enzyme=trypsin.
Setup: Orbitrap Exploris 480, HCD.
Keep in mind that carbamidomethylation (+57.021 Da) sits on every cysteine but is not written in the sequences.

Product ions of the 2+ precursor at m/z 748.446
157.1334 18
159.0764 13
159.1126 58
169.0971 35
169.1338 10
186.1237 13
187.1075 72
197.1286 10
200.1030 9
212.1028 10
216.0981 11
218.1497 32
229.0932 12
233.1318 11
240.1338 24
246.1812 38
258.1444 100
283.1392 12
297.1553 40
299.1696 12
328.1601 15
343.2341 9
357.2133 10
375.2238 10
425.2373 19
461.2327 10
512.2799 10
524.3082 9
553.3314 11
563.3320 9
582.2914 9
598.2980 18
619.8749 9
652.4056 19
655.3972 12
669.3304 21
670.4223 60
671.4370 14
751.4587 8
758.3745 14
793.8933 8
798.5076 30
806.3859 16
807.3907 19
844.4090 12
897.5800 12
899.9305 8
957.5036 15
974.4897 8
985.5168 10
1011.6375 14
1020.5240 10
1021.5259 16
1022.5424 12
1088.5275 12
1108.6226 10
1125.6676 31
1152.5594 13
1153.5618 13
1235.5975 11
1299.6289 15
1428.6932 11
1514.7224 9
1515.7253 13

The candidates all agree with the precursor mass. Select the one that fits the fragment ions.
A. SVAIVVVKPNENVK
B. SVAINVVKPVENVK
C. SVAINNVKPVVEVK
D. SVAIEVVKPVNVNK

Option C. Match counts for b and y ions: 7 for A, 8 for B, 12 for C and 6 for D.

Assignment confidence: high, 99%
Peak annotations: 159.11 a2 | 169.10 b2-18 | 169.13 int. PV-28 | 187.11 b2 | 197.13 int. PV | 229.09 int. NN | 240.13 b3-18 | 246.18 y2 | 258.14 b3 | 299.17 int. AIN | 328.16 int. NNV | 357.21 y3-18 | 375.22 y3 | 425.24 int. PVVE | 524.31 int. PVVEV | 563.33 y10^2 | 582.29 b6-17 | 619.87 y11^2 | 652.41 y6-18 | 655.40 y12^2 | 670.42 y6 | 798.51 y7 | 897.58 y8 | 1011.64 y9 | 1108.62 y10-17 | 1125.67 y10